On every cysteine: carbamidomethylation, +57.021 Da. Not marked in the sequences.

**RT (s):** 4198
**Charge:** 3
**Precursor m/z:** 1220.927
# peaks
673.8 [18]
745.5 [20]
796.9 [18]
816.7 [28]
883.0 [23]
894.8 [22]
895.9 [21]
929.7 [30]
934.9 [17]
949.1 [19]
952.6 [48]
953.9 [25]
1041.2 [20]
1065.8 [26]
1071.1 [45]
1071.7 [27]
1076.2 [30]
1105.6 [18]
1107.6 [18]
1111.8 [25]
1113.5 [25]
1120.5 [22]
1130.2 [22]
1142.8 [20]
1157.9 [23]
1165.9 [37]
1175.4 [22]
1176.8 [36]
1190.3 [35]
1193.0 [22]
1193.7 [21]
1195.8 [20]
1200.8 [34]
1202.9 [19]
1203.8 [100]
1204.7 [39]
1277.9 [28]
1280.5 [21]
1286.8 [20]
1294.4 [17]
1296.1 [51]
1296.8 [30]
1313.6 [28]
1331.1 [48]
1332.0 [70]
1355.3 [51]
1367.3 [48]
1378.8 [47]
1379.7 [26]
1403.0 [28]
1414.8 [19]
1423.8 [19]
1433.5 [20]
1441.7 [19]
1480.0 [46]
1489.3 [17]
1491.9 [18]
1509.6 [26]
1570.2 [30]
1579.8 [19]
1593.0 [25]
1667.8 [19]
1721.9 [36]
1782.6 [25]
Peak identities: 952.6 = y10, 1065.8 = y11 +I, 1193.7 = y12 +Q, 1378.8 = y14 +GQ, 1480.0 = y15 +T, 1593.0 = y16 +I, 1130.2 = y22 2+, 1165.9 = y23 2+ +A, 1331.1 = y26 2+ +AFL, 745.5 = b8, 816.7 = b9 +A, 929.7 = b10 +L, 1071.7 = b12 +AA, 1332.0 = b14 +FL, 1403.0 = b15 +A, 1355.3 = b27 2+, 1491.9 = b30 2+ +SAD, 1721.9 = b35 2+, 1200.8 = b13-H2O, 1379.7 = y14 13C
Assignment: VGSAEETAALAAFLASEEASYITGQQISADGGSMKSI (fairly confident, 90%)
Modifications: none; Elemental formula: C156H250N40O59S; Explained intensity: 37%; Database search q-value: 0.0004; Source protein: NADPH-dependent reductase BacG (bacG, P39644); Species: Bacillus subtilis; Observed mass: 3659.759 Da

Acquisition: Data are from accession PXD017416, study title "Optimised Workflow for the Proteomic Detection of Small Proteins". Species: Bacillus subtilis subsp. subtilis str. 168. Sample details: strain: 168 trp+; material: cells (intracellular proteins); extract: Arg-C digest; method: LTQ Orbitrap Elite, CID. Method used for fragmentation: CID. Fragments were measured at unit resolution, so match them within 0.5 m/z.